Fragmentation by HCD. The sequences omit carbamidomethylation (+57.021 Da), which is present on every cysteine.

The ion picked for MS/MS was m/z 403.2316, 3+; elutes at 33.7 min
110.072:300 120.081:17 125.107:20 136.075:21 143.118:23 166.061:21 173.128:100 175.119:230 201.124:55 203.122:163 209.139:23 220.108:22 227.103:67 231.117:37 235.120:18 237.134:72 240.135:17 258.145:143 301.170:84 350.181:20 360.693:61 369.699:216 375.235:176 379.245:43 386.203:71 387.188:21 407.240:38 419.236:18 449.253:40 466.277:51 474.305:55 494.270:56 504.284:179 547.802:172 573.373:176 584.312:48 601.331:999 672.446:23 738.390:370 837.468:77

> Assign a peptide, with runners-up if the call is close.
LSGLVHPELSR
Chance of being right: 0.99

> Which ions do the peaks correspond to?
110.072 immonium H | 173.128 a2 | 175.119 y1 | 201.124 b2 | 209.139 internal VH-CO | 227.103 internal PE | 235.120 internal HP | 237.134 internal VH | 240.135 b3-H2O | 258.145 b3 | 301.170 y5^2 | 360.693 y6-H2O^2 | 369.699 y6^2 | 375.235 y3 | 407.240 internal GLVH | 419.236 y7^2 | 547.802 y10^2 | 601.331 y5 | 738.390 y6

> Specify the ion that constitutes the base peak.
m/z: 601.331 | Ion: y5 | Description: the last 5 residues (PELSR), charge 1+